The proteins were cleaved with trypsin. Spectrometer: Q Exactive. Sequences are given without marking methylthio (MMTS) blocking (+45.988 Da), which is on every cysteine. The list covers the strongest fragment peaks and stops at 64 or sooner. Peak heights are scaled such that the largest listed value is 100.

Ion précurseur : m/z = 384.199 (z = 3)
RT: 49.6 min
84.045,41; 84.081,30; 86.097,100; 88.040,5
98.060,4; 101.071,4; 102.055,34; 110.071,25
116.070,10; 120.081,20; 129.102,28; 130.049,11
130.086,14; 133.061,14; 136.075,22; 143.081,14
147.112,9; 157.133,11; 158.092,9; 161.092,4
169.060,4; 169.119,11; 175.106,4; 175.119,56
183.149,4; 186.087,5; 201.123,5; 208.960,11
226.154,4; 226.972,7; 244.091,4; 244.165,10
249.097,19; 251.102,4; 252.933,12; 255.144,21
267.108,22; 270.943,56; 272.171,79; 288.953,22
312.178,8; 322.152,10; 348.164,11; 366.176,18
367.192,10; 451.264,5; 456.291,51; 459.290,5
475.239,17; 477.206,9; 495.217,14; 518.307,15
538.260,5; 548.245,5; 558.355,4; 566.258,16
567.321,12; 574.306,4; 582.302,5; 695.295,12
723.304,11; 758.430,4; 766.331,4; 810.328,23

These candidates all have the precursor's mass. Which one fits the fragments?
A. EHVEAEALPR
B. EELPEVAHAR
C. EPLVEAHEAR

A (EHVEAEALPR).

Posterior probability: 99%
Fragment assignments: y1 175.119; y2 272.171; y4 456.291; b2 267.108; b3 366.176; b4 495.217; b5 566.258; b6 695.295; b7 766.331; y1-NH3 158.092; y2-NH3 255.144; y5-H2O 567.321; b2-H2O 249.097; b3-H2O 348.164; b4-H2O 477.206; b5-H2O 548.245; a1 102.055; a5 538.260; immonium E-H2O 84.045; immonium L/I 86.097; immonium H 110.071